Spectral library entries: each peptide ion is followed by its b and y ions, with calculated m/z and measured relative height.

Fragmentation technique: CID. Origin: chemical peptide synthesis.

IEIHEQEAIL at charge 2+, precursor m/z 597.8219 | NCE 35
243.1339=36 <b2>
245.1860=103 <y2>
316.2231=11 <y3>
356.2180=14 <b3>
375.6927=2 <b6 2+>
420.2165=20 <y7 2+>
440.2140=26 <b7 2+>
445.2657=22 <y4>
475.7325=473 <b8 2+>
476.7585=46 <y8 2+>
493.2769=21 <b4>
532.2745=1000 <b9 2+>
541.2798=118 <y9 2+>
573.3243=19 <y5>
622.3195=7 <b5>
702.3668=5 <y6>
750.3781=16 <b6>
839.4258=7 <y7>
879.4207=30 <b7>
950.4578=451 <b8>
952.5098=36 <y8>
1063.5419=86 <b9>
1081.5524=5 <y9>

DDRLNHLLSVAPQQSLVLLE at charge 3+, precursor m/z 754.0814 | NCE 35
261.1445=58 <y2>
374.2286=53 <y3>
376.1777=5 <b6 2+>
387.1623=2 <b3>
432.7198=13 <b7 2+>
473.2970=19 <y4>
489.2618=29 <b8 2+>
500.2463=6 <b4>
532.7778=15 <b9 2+>
582.3120=83 <b10 2+>
586.3810=11 <y5>
614.2892=12 <b5>
617.8306=163 <b11 2+>
666.3569=77 <b12 2+>
673.4131=15 <y6>
730.3862=37 <b13 2+>
794.4155=59 <b14 2+>
801.4716=10 <y7>
837.9315=43 <b15 2+>
864.4323=5 <b7>
880.9989=23 <y16 2+>
894.4736=160 <b16 2+>
929.5302=16 <y8>
937.5410=14 <y17 2+>
944.0078=667 <b17 2+>
977.5163=11 <b8>
1000.5498=1000 <b18 2+>
1015.5915=22 <y18 2+>
1026.5830=84 <y9>
1057.0918=241 <b19 2+>
1064.5483=3 <b9>
1097.6201=56 <y10>
1163.6167=2 <b10>
1196.6885=16 <y11>
1234.6538=7 <b11>
1283.7206=8 <y12>
1331.7067=2 <b12>
1396.8046=2 <y13>

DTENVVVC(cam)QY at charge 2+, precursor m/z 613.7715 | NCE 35
182.0812=74 <y1>
217.0819=25 <b2>
310.1397=74 <y2>
346.1245=16 <b3>
460.1674=53 <b4>
470.1704=479 <y3>
559.2358=858 <b5>
569.2388=1000 <y4>
658.3043=751 <b6>
668.3073=823 <y5>
757.3727=776 <b7>
767.3756=49 <y6>
881.4186=39 <y7>
917.4033=63 <b8>
1010.4612=5 <y8>
1045.4619=77 <b9>
1111.5088=1 <y9>

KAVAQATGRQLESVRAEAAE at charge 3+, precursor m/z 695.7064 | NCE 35
200.1394=3 <b2>
219.0975=14 <y2>
285.1739=3 <b6 2+>
290.1347=4 <y3>
299.2078=23 <b3>
364.2085=3 <b8 2+>
370.2449=34 <b4>
373.1956=3 <y7 2+>
419.1772=4 <y4>
442.2591=23 <b9 2+>
481.2329=22 <y9 2+>
490.2144=9 <y5>
498.3035=24 <b5>
506.2883=17 <b10 2+>
537.7749=5 <y10 2+>
562.8304=32 <b11 2+>
569.3406=21 <b6>
627.3517=77 <b12 2+>
646.3155=127 <y6>
670.3882=27 <b7>
670.8677=27 <b13 2+>
708.3655=52 <y13 2+>
720.4019=11 <b14 2+>
727.4097=10 <b8>
745.3839=17 <y7>
758.8893=71 <y14 2+>
794.4079=253 <y15 2+>
798.4525=14 <b15 2+>
832.4159=88 <y8>
858.4372=297 <y16 2+>
883.5108=10 <b9>
893.9557=637 <y17 2+>
898.4923=65 <b17 2+>
934.0109=41 <b18 2+>
943.4899=807 <y18 2+>
961.4585=72 <y9>
969.5294=246 <b19 2+>
979.0085=1000 <y19 2+>
1011.5694=3 <b10>
1074.5426=20 <y10>
1124.6534=2 <b11>
1202.6012=12 <y11>
1253.6960=1 <b12>

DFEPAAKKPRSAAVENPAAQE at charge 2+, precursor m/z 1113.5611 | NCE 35
347.1561=2 <y3>
392.1452=11 <b3>
418.1932=8 <y4>
489.1980=9 <b4>
515.2460=173 <y5>
560.2351=24 <b5>
570.8116=6 <b10 2+>
614.3276=10 <b11 2+>
629.2889=65 <y6>
631.2722=90 <b6>
649.8462=2 <b12 2+>
670.3337=5 <y13 2+>
685.3647=2 <b13 2+>
734.3812=5 <y14 2+>
734.8990=7 <b14 2+>
758.3315=19 <y7>
759.3672=15 <b7>
798.4286=47 <y15 2+>
799.4203=29 <b15 2+>
833.9472=48 <y16 2+>
856.4418=36 <b16 2+>
857.4000=53 <y8>
869.4658=30 <y17 2+>
887.4622=125 <b8>
904.9681=26 <b17 2+>
917.9921=839 <y18 2+>
928.4371=10 <y9>
940.4867=197 <b18 2+>
976.0052=364 <b19 2+>
982.5134=133 <y19 2+>
984.5149=45 <b9>
999.4742=26 <y10>
1040.0345=541 <b20 2+>
1056.0476=1000 <y20 2+>
1086.5062=18 <y11>
1140.6160=20 <b10>
1227.6481=17 <b11>
1242.6073=21 <y12>
1298.6852=44 <b12>
1339.6600=495 <y13>
1369.7223=41 <b13>
1467.7550=235 <y14>
1468.7906=285 <b14>
1595.8500=49 <y15>
1597.8333=156 <b15>
1666.8871=19 <y16>
1711.8762=167 <b16>
1737.9242=6 <y17>
1834.9769=11 <y18>
1879.9661=2 <b18>
1951.0032=12 <b19>

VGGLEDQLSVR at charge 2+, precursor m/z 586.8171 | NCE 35
175.1190=57 <y1>
214.1186=106 <b3>
274.1874=127 <y2>
327.2027=114 <b4>
359.1981=2 <y6 2+>
361.2194=570 <y3>
423.7194=29 <y7 2+>
456.2453=129 <b5>
474.3035=297 <y4>
480.2614=53 <y8 2+>
508.7722=148 <y9 2+>
537.2829=179 <y10 2+>
571.2722=106 <b6>
602.3621=233 <y5>
699.3308=87 <b7>
717.3890=706 <y6>
812.4149=180 <b8>
846.4316=1000 <y7>
899.4469=59 <b9>
959.5156=49 <y8>
998.5153=63 <b10>
1016.5371=110 <y9>
1073.5586=110 <y10>

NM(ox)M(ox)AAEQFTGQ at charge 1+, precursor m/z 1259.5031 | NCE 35
409.1210=25 <b3>
452.2140=11 <y4>
480.1581=84 <b4>
551.1953=209 <b5>
580.2725=67 <y5>
680.2379=330 <b6>
709.3151=59 <y6>
780.3522=97 <y7>
808.2964=514 <b7>
851.3893=63 <y8>
955.3648=1000 <b8>
998.4247=234 <y9>
1056.4125=948 <b9>
1113.4340=426 <b10>
1145.4602=118 <y10>